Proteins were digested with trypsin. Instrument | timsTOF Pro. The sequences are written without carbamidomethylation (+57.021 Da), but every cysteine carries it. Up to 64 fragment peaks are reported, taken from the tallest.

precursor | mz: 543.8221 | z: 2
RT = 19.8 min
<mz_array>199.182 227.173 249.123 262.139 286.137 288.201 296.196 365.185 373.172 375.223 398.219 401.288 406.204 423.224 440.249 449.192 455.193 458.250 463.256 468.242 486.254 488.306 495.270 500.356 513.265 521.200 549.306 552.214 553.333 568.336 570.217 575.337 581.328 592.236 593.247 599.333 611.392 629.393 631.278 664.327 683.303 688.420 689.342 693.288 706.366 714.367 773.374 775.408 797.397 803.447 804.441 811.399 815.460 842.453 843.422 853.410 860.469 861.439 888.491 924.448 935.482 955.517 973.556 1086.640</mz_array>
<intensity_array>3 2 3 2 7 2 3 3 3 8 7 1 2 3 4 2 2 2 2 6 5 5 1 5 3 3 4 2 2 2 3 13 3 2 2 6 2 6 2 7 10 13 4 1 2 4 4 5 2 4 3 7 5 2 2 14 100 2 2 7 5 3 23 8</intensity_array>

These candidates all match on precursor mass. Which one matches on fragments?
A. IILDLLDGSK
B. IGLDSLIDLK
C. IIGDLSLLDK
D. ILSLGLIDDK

The answer is C, IIGDLSLLDK. Counting the matched b and y ions gives 3 for A, 7 for B, 10 for C and 4 for D.

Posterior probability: 99%
Fragment matches: {"199.182": "a2", "227.173": "b2", "262.139": "y2", "286.137": "int. IGD", "373.172": "int. GDLS", "375.223": "y3", "488.306": "y4", "575.337": "y5", "581.328": "b6-H2O", "599.333": "b6", "688.420": "y6", "803.447": "y7", "842.453": "y8-H2O", "860.469": "y8", "973.556": "y9", "1086.640": "precursor"}